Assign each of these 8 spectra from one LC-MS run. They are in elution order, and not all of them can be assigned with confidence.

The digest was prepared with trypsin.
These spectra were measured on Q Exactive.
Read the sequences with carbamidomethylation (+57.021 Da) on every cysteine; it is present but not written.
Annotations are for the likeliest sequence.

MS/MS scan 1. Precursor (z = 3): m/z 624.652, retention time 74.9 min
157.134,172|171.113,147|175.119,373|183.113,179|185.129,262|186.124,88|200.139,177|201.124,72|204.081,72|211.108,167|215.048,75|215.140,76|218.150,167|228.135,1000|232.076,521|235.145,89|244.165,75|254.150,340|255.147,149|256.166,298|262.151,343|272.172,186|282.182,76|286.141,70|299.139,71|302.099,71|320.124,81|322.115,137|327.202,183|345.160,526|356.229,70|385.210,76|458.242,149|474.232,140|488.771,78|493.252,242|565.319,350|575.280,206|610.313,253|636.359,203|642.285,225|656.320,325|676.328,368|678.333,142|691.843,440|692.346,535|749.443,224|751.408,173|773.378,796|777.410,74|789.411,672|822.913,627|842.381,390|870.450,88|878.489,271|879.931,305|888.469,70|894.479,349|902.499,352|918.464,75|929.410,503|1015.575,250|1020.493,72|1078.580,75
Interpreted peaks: y1 = 175.12, y2 = 272.17, y3²⁺ = 186.12, y9²⁺ = 488.77, y11²⁺ = 610.31, y12²⁺ = 691.84, y13²⁺ = 773.38, y14²⁺ = 822.91, y15²⁺ = 879.93, b2 = 228.14, b3 = 327.20, y2-NH3 = 255.15, y8-NH3 = 888.47, b2-NH3 = 211.11, a2 = 200.14, y12²⁺ iso1 = 692.35
Peptide: INVYYNEATGGRYVPR [good]

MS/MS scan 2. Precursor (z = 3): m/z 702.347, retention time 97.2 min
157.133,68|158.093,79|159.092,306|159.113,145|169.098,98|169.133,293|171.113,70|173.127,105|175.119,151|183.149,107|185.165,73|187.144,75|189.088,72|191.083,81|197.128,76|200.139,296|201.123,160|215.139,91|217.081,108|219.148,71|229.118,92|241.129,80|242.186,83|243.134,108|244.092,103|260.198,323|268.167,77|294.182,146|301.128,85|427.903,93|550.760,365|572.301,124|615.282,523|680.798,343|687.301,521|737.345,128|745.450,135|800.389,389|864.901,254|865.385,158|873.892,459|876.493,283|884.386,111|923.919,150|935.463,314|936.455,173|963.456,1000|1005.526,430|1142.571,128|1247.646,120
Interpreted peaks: y2 = 260.20, y7 = 745.45, y8 = 876.49, y9 = 1005.53, y10 = 1142.57, b6 = 687.30, b7 = 800.39, b8 = 963.46, b9²⁺ = 550.76, b10²⁺ = 615.28, b11²⁺ = 680.80, b12²⁺ = 737.35, b15²⁺ = 873.89, y2-H2O = 242.19, b2-NH3 = 241.13, b15-H2O²⁺ = 864.90, b15-NH3²⁺ = 865.39, a8 = 935.46, internal-ES-CO = 189.09, internal-D(me)L-CO = 215.14, internal-ES = 217.08, internal-D(me)L = 243.13, internal-ND(me) = 244.09, internal-YH = 301.13
Peptide: TREGND(me)LYHEMIESGVIK [tentative] or TRE(me)GNDLYHEMIESGVIK [speculative] or TR(me)EGNDLYHEMIESGVIK [speculative]

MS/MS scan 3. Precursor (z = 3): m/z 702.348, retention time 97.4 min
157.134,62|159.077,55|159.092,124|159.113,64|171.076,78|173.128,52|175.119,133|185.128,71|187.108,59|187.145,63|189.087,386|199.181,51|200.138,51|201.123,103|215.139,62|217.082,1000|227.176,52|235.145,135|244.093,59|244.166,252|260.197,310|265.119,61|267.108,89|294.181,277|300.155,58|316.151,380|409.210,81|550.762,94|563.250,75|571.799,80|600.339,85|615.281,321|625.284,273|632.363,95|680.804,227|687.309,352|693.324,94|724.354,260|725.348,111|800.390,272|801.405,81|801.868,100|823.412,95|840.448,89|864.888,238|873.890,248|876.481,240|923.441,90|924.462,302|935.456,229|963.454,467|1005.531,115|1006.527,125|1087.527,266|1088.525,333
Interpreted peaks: y2 = 260.20, y6 = 632.36, y8 = 876.48, y9 = 1005.53, y10²⁺ = 571.80, b6 = 687.31, b7 = 800.39, b8 = 963.45, b9²⁺ = 550.76, b10²⁺ = 615.28, b11²⁺ = 680.80, b13²⁺ = 801.87, b15²⁺ = 873.89, b15-H2O²⁺ = 864.89, a8 = 935.46, y9 iso1 = 1006.53
Peptide: TREGND(me)LYHEMIESGVIK [tentative] or TRE(me)GNDLYHEMIESGVIK [speculative] or TR(me)EGNDLYHEMIESGVIK [speculative]

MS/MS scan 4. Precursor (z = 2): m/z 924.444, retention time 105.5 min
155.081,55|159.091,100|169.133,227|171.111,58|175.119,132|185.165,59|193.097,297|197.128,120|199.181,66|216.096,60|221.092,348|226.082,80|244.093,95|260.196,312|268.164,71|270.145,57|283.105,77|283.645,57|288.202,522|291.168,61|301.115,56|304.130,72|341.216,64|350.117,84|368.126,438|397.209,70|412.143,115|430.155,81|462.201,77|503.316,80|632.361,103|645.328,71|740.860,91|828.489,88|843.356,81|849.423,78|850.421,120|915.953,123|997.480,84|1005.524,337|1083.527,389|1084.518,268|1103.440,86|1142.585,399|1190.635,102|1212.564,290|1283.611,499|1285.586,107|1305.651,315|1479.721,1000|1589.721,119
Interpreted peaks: none made
Peptide: no confident match

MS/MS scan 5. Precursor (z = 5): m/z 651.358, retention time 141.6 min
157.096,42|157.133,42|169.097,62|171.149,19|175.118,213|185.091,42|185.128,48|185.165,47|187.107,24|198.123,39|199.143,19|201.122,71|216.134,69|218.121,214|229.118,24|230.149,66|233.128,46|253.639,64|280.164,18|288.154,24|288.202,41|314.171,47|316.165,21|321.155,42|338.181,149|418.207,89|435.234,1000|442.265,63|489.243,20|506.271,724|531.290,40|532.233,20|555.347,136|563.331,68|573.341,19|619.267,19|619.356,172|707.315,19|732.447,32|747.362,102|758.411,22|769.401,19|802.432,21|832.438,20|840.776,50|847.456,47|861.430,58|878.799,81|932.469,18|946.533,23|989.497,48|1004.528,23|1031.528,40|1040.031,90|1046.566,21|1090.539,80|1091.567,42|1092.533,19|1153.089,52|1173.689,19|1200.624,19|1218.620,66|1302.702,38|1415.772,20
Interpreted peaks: y1 = 175.12, y2 = 338.18, y3 = 435.23, y3²⁺ = 218.12, y4 = 506.27, y4²⁺ = 253.64, y5 = 619.36, y8 = 946.53, y10 = 1173.69, b2 = 216.13, b3²⁺ = 157.10, b5 = 531.29, y2-NH3 = 321.16, y3-NH3 = 418.21, y4-NH3 = 489.24, b2-H2O = 198.12, internal-LA-CO = 157.13, internal-PA = 169.10, internal-VV-CO = 171.15, internal-SP = 185.09, internal-LA = 185.13, internal-VV = 199.14, internal-SI = 201.12, internal-DL = 229.12, internal-TK = 230.15, internal-VVD = 314.17, internal-PAF = 316.17, internal-KVVD = 442.27
Peptide: KSPAFTELETKPSIFETGIKVVDLLAPYR picked at isotope +3 [good]

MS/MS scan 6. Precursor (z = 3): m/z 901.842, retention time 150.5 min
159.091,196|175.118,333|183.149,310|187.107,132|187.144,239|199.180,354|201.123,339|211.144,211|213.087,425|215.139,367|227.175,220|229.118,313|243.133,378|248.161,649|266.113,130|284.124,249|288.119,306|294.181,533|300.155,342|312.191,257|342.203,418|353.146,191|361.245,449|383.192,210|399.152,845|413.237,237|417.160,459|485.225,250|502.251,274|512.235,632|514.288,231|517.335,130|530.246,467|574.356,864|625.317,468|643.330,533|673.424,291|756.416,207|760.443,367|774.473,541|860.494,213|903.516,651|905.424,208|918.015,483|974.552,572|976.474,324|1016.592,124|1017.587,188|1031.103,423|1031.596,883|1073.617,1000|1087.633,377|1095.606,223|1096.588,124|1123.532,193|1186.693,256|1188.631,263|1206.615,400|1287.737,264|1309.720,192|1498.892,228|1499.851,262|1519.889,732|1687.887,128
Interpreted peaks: none made
Peptide: no peptide assigned

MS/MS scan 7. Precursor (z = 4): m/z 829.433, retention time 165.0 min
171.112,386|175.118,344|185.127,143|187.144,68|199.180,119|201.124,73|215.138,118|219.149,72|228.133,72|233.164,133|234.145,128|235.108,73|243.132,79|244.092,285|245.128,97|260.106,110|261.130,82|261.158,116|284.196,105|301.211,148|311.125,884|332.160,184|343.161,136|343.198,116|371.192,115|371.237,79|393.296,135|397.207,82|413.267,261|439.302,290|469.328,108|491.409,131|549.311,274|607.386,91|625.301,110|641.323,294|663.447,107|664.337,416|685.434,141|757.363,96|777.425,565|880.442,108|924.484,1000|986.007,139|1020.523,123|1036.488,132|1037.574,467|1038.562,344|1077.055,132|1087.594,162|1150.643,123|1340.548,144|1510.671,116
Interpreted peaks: y1 = 175.12, y4 = 549.31, y5 = 664.34, y6 = 777.43, y7 = 924.48, y8 = 1037.57, b2 = 171.11, b3 = 284.20, internal-QDV = 343.16, internal-ALTG = 343.20, internal-AVAE = 371.19
Peptide: VALTGLAVAEYFRDEEGQDVLLFIDNIFR picked at isotope +1 [good]

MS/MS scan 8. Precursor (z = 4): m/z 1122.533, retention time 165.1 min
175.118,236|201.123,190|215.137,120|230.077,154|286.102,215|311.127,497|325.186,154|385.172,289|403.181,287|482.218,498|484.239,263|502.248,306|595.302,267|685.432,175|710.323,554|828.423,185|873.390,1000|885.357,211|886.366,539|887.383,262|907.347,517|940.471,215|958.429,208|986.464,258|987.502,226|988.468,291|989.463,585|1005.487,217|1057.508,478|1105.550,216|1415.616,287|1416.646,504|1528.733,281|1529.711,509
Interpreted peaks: y1 = 175.12, y3 = 482.22, y4 = 595.30, y5 = 710.32, y6 = 873.39, y7 = 986.46, y8 = 1057.51, y11 = 1415.62, b4 = 403.18, b5 = 502.25, b4-H2O = 385.17, b5-H2O = 484.24, internal-TV = 201.12, internal-TL = 215.14, internal-DN = 230.08
Peptide: VSDTVVEPYN(deam)ATLSVHQLVENSDEVMVIDNEALYDICFR picked at isotope +2 [speculative] or VSDTVVEPYNATLSVHQLVEN(deam)SDEVMVIDNEALYDICFR picked at isotope +2 [speculative] or VSDTVVEPYNATLSVHQLVENSDEVMVIDNEALYDICFR picked at isotope +3 [speculative] or VSDTVVEPYNATLSVHQ(deam)LVENSDEVMVIDNEALYDICFR picked at isotope +2 [speculative]